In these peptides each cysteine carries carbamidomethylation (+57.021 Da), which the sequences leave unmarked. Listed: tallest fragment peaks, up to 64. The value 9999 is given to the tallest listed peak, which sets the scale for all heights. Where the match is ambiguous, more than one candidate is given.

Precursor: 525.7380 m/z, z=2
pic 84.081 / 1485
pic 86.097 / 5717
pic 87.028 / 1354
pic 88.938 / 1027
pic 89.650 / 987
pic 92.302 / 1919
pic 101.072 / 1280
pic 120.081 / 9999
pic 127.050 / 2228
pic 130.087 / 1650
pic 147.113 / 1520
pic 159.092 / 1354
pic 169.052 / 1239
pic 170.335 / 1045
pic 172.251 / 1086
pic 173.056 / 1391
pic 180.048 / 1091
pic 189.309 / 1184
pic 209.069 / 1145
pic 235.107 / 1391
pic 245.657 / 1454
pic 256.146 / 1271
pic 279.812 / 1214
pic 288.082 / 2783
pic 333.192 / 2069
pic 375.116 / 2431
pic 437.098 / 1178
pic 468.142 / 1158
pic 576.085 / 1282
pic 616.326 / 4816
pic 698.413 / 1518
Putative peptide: GDDFPWWK (confidence 99%)
Mods: none
Elemental formula: C52H63N11O13
Calculated monoisotopic mass: 1049.4607 Da
Precursor error: +0.7 ppm
Share of listed intensity explained: 44%
Cleavages seen: 5 of 7
Source protein: Mitochondrial inner membrane m-AAA protease component AFG3L1 (Afg3l1, Q920A7)
Location: 118-125
Protein's organism: Mus musculus
Measured neutral mass: 1049.461 Da
Residues whose order the peaks leave open: G1-D2, P5-W6
Fragment assignments:
pic 84.081 / 1485 imm(K-NH3)
pic 86.097 / 5717 none
pic 87.028 / 1354 none
pic 88.938 / 1027 none
pic 89.650 / 987 none
pic 92.302 / 1919 none
pic 101.072 / 1280 none
pic 120.081 / 9999 imm(F)
pic 127.050 / 2228 none
pic 130.087 / 1650 y1-NH3
pic 147.113 / 1520 y1
pic 159.092 / 1354 imm(W)
pic 169.052 / 1239 none
pic 170.335 / 1045 none
pic 172.251 / 1086 none
pic 173.056 / 1391 b2
pic 180.048 / 1091 none
pic 189.309 / 1184 none
pic 209.069 / 1145 none
pic 235.107 / 1391 none
pic 245.657 / 1454 none
pic 256.146 / 1271 none
pic 279.812 / 1214 none
pic 288.082 / 2783 b3
pic 333.192 / 2069 y2
pic 375.116 / 2431 none
pic 437.098 / 1178 none
pic 468.142 / 1158 none
pic 576.085 / 1282 none
pic 616.326 / 4816 y4
pic 698.413 / 1518 none

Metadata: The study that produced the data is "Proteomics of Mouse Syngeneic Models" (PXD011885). Taxon: Mus musculus. Experimental condition: strain: CT26; tumor type: colorectal cancer; extract: membrane-enriched fraction. The proteins underwent trypsin digestion. Acquisition: HCD on Q Exactive.